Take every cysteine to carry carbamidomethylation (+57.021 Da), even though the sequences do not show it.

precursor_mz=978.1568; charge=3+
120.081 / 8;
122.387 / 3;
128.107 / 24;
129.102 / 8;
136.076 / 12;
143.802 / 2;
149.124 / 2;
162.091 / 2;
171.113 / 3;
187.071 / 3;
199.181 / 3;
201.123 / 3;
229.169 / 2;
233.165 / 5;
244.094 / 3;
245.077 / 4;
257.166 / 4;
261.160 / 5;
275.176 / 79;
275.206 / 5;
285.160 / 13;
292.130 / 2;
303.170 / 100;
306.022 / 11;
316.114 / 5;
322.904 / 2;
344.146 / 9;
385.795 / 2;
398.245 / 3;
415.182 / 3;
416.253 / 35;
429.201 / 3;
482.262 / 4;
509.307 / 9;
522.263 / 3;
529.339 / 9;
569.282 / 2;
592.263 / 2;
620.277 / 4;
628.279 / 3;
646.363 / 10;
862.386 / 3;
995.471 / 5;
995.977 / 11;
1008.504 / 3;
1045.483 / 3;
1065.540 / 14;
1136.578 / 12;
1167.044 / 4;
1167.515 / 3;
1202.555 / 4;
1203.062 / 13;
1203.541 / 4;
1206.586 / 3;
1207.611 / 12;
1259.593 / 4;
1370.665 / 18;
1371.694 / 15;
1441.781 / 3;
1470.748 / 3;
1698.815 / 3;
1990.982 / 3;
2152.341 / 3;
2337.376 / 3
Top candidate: [Acetyl]-LFLLADEVYQDNVYAAGSQFHSFKK (80%)
Precursor neutral mass: 2931.449 Da
What each peak is:
120.081 / 8 "imm F";
122.387 / 3 "unassigned";
128.107 / 24 "a1";
129.102 / 8 "y1-H2O";
136.076 / 12 "imm Y";
143.802 / 2 "unassigned";
149.124 / 2 "unassigned";
162.091 / 2 "unassigned";
171.113 / 3 "unassigned";
187.071 / 3 "internal AD";
199.181 / 3 "unassigned";
201.123 / 3 "unassigned";
229.169 / 2 "unassigned";
233.165 / 5 "internal FL-CO";
244.094 / 3 "unassigned";
245.077 / 4 "internal DE";
257.166 / 4 "unassigned";
261.160 / 5 "internal FL";
275.176 / 79 "a2";
275.206 / 5 "y2";
285.160 / 13 "b2-H2O";
292.130 / 2 "unassigned";
303.170 / 100 "b2";
306.022 / 11 "unassigned";
316.114 / 5 "internal ADE";
322.904 / 2 "unassigned";
344.146 / 9 "internal DEV";
385.795 / 2 "unassigned";
398.245 / 3 "b3-H2O";
415.182 / 3 "internal ADEV";
416.253 / 35 "b3";
429.201 / 3 "unassigned";
482.262 / 4 "unassigned";
509.307 / 9 "y4";
522.263 / 3 "unassigned";
529.339 / 9 "b4";
569.282 / 2 "unassigned";
592.263 / 2 "unassigned";
620.277 / 4 "unassigned";
628.279 / 3 "unassigned";
646.363 / 10 "y5";
862.386 / 3 "unassigned";
995.471 / 5 "y17++";
995.977 / 11 "y17++ 13C";
1008.504 / 3 "unassigned";
1045.483 / 3 "unassigned";
1065.540 / 14 "y9";
1136.578 / 12 "y10";
1167.044 / 4 "y20++";
1167.515 / 3 "unassigned";
1202.555 / 4 "y21++";
1203.062 / 13 "unassigned";
1203.541 / 4 "unassigned";
1206.586 / 3 "unassigned";
1207.611 / 12 "y11";
1259.593 / 4 "unassigned";
1370.665 / 18 "y12";
1371.694 / 15 "unassigned";
1441.781 / 3 "unassigned";
1470.748 / 3 "unassigned";
1698.815 / 3 "y15";
1990.982 / 3 "unassigned";
2152.341 / 3 "unassigned";
2337.376 / 3 "unassigned"

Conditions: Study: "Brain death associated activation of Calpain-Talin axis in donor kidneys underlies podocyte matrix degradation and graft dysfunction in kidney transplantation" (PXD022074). Taxonomy: Homo sapiens. Recorded for this sample: run type: fraction series; material: kidney cortex biopsy, pooled; fraction: gel slice 13. Protein cleavage by trypsin. Recorded on Q Exactive HF.